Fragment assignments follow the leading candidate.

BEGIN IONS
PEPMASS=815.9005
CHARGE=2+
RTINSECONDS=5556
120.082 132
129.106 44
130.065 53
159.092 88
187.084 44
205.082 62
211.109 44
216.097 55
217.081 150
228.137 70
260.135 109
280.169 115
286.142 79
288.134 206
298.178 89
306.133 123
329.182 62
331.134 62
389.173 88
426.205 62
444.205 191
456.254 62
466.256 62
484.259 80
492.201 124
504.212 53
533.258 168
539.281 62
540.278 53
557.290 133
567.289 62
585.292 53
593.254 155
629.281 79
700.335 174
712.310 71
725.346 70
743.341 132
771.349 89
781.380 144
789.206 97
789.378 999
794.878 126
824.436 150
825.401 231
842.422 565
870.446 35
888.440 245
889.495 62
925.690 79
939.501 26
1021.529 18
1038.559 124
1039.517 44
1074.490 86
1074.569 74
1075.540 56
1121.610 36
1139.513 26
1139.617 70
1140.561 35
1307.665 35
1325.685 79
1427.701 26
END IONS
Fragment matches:
789.378: y7
842.422: b8
888.440: y8
825.401: b8-NH3
288.134: internal TW
444.205: b4
593.254: y5
217.081: internal TD
557.290: b5
492.201: y4
1038.559: b10
306.133: y3
298.178: internal PVT
159.092: immonium W
1074.490: y10
286.142: internal DIG
1325.685: b12
228.137: b2
725.346: b7-H2O
426.205: b4-H2O
205.082: y2
329.182: b3
539.281: b5-H2O
216.097: internal NT
211.109: b2-NH3
870.446: y8-H2O
1307.665: b12-H2O
1021.529: b10-NH3
Peptide: LNTDIGEVPVTWTDA
Certainty: secure
Modifications: none | Molecular formula: C72H111N17O26 | Theoretical neutral mass: 1629.7886 Da | Matched intensity: 60% | Bonds covered: 10 of 14 | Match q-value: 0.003

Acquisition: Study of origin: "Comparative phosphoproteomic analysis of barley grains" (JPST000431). Sample conditions: organism: Hordeum vulgare; material: seed embryo; extract: phosphopeptide enrichment (HAMMOC). The digestion used trypsin. For these measurements the instrument was TripleTOF 5600.